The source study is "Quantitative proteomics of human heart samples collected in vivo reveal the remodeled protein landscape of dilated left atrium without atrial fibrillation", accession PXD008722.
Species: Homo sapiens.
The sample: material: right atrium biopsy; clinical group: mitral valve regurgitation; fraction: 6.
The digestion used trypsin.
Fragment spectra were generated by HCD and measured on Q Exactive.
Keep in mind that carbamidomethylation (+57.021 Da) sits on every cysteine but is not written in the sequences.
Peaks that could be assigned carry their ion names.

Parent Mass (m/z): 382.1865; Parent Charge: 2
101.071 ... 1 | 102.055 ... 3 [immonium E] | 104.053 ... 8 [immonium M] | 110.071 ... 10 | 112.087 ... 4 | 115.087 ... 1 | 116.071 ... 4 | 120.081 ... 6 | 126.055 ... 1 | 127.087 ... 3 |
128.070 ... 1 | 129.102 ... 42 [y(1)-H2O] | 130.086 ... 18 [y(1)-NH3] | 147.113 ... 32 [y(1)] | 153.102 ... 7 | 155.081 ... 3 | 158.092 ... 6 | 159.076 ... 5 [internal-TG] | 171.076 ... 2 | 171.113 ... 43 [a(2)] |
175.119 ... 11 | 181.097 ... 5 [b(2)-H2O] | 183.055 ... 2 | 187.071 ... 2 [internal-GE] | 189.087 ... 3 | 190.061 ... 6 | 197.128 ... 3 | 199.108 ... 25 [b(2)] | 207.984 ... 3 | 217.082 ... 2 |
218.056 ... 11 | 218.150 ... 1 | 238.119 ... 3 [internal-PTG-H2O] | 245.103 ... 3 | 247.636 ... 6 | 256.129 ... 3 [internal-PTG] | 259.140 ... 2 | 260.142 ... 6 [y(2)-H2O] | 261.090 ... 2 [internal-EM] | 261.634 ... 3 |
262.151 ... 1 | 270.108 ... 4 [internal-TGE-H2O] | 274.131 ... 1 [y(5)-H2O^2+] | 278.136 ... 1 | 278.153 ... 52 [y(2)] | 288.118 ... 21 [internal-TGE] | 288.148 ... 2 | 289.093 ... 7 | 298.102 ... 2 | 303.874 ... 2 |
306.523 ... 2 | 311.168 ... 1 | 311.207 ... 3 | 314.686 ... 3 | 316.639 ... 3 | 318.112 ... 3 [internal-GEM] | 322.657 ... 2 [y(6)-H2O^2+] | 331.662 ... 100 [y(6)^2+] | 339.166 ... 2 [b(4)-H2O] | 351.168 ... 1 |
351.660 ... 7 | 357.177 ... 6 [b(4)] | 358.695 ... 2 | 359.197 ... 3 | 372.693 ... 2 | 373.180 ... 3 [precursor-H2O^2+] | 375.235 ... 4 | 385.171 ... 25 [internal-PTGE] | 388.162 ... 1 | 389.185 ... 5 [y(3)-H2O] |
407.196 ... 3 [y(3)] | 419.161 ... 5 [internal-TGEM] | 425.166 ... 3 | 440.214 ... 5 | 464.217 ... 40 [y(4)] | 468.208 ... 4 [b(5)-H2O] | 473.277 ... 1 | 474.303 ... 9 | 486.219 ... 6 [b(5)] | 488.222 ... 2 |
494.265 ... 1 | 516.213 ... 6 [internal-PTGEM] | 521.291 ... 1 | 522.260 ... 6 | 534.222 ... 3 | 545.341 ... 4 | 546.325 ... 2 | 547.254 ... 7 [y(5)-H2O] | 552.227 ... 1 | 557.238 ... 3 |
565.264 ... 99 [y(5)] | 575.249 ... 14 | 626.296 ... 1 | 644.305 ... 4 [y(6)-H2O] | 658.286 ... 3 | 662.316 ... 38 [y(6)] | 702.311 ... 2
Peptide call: TPTGEMK
Assignment confidence: 99%
Next best: nothing close
Modifications: none | Precursor error: +0.3 ppm | Explained intensity: 75% | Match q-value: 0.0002 | From protein: Myosin light chain 4 (MYL4, P12829) | Taxon: Homo sapiens | Measured neutral mass: 762.358 Da